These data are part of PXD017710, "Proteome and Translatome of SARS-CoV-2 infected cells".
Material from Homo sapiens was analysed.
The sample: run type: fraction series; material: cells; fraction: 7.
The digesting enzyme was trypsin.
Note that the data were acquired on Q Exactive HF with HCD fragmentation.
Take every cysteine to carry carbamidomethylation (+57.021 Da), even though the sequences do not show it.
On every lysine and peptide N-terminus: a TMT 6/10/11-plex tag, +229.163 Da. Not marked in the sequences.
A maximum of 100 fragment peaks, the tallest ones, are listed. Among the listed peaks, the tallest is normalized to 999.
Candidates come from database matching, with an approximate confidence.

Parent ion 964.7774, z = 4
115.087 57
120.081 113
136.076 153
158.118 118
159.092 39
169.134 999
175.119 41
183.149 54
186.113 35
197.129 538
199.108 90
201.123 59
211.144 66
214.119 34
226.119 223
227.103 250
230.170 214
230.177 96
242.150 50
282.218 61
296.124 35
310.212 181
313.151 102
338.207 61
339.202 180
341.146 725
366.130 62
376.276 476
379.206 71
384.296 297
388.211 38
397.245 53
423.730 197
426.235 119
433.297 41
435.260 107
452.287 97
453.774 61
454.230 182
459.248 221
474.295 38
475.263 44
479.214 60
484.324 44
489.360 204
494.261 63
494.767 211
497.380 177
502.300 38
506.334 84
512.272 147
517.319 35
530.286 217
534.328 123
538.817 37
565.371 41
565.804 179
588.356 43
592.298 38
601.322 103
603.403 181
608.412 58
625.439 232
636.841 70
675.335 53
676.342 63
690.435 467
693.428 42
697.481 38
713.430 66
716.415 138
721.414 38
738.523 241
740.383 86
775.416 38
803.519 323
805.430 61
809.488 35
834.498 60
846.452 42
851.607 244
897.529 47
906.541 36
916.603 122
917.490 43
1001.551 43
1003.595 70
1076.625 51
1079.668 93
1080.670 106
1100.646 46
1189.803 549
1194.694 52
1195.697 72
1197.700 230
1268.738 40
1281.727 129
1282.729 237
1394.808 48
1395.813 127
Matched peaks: 175.12 y1, 484.32 y4, 809.49 y7, 906.54 y8, 453.77 y8²⁺, 1003.60 y9, 502.30 y9²⁺, 1100.65 y10, 1197.70 y11, 1268.74 y12, 676.34 b6, 775.42 b7, 846.45 b8, 917.49 b9, 230.17 cleaved tag
Suggested sequence: GSSGASVAAAAAAAVAVVESMVTATEVAPPPPPVEVPIR
Certainty: 0.90
Modified residues: only the fixed ones; Share of listed intensity explained: 8%; Bonds covered: 12 of 38; Species: Homo sapiens; Residues the ladder does not order: G1-S6, A10-V27, P33-E35, V36-I38